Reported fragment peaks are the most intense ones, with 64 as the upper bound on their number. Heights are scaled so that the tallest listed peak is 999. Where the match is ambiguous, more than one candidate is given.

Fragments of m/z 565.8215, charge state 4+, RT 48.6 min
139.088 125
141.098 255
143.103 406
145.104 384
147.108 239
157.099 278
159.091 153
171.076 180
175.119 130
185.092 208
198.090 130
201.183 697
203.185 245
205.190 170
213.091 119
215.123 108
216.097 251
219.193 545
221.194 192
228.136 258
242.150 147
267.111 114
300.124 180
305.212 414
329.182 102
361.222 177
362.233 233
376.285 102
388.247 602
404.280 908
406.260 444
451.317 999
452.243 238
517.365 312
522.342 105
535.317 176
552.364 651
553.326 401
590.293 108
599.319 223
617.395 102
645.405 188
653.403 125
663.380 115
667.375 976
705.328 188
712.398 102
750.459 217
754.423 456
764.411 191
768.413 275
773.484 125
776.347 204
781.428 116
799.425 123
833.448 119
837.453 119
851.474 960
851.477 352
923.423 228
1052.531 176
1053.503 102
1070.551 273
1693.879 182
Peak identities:
m/z 451.317: y1
m/z 552.364: y2
m/z 754.423: y4
m/z 851.477: y5
m/z 406.260: b1
m/z 553.326: b2
m/z 667.375: b3
m/z 768.413: b4
m/z 1070.551: b8
m/z 535.317: b2-18
m/z 837.453: b5-18
m/z 1052.531: b8-18
m/z 1053.503: b8-17
m/z 216.097: internal-TGG
m/z 329.182: internal-TGGL
m/z 305.212: intact tag
Assignment: [iTRAQ8plex]-TFNTSTGGLLLPSDTK[iTRAQ8plex]
Chance of being right: 99%
Molecular formula: C86[13C]14H166N24[15N]2O32 | Calculated monoisotopic mass: 2259.2572 Da | Mass error: -0.1 ppm | Intensity explained: 35% | Bond coverage: 9 of 15 | Stretches of unproven order: S5-G8, S13-D14

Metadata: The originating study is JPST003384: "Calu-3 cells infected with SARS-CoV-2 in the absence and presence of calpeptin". The material is from Homo sapiens. Recorded for this sample: strain: Calu-3; material: cells. The protease here was trypsin. Spectra were acquired on TripleTOF 5600.